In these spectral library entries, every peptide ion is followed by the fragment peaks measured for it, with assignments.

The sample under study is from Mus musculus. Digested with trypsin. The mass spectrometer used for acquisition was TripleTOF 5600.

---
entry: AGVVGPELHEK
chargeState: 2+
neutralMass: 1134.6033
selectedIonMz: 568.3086
masses: [110.0719,120.0815,129.1039,183.1135,187.1459,193.0937,211.1435,221.0970,227.1071,228.1350,229.1415,237.1257,240.1324,249.0914,251.1489,257.1538,267.1080,276.1460,282.1883,284.1215,285.1568,308.1703,312.1796,328.1221,340.1895,355.2002,356.2166,357.2126,377.2002,381.1989,395.2042,399.2170,413.2022,413.2185,414.2135,421.1810,465.2140,477.2437,506.2727,515.2895,526.3002,534.2663,551.2310,561.2245,636.3209,655.3365,663.3028,684.2607,690.3225,752.3816,753.4174,762.3701,791.4037,809.4167,810.3763,810.4364,886.4564,888.4388,908.4852,909.4697,935.3753,1007.4939,1135.6541,1557.7961]
heights: [39,13,28,14,14,14,17,15,28,63,20,14,17,19,28,15,44,22,14,14,14,11,14,14,20,11,11,28,11,11,36,11,21,61,11,11,12,11,31,19,36,17,9,9,20,9,11,11,9,56,19,15,20,100,13,33,9,14,25,28,8,8,15,11]
ann: ["Imm-H",null,"y1-H2O",null,null,null,null,null,null,"b3",null,null,null,null,null,null,null,null,null,null,null,null,null,null,"PEL internal",null,null,null,null,null,"y3-H2O",null,null,"y3",null,null,null,"PELH internal",null,null,"y4",null,null,null,null,"y5",null,null,null,null,null,null,"y7-H2O","y7",null,null,null,null,"y8",null,null,null,null,null]
Certainty: 99%

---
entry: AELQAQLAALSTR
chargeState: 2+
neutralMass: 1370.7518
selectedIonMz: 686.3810
masses: [101.0749,110.0728,120.0842,129.1037,136.0765,171.0853,175.1220,187.1460,200.1038,201.0896,209.0939,211.1445,213.0861,215.1487,216.1458,231.1037,237.1229,242.1523,254.1536,272.1678,301.1847,307.1474,311.1296,311.1711,313.1873,326.1886,328.1672,329.1774,357.1615,363.1995,381.1766,384.2287,392.1741,409.2103,410.2350,425.1937,512.2510,520.2514,521.2845,537.2813,538.2857,547.3261,593.2991,618.3613,627.3237,633.3354,650.3451,656.3170,680.3113,699.2814,731.4402,735.3936,752.4016,759.3638,834.3929,859.5108,913.4517,913.5200,930.5514,1044.5234,1058.5984,1109.5546,1117.4944,1357.6086]
heights: [42,49,35,100,84,35,42,74,35,49,84,42,42,42,35,35,49,49,42,35,32,42,35,35,49,65,30,34,30,37,28,39,30,35,53,42,30,95,49,37,93,63,42,77,32,39,30,35,37,35,65,37,28,35,37,84,32,35,58,70,77,28,30,44]
ann: [null,null,null,null,null,null,"y1",null,null,"b2",null,null,null,null,null,null,null,null,null,null,null,null,null,null,null,null,"QAQ internal",null,null,"y3",null,"AQLA internal",null,null,null,null,null,null,"y10-NH3 2+",null,null,"y5",null,"y6",null,null,null,null,null,null,"y7",null,null,null,null,"y8",null,"y9-NH3","y9",null,"y10",null,null,null]
Certainty: 99%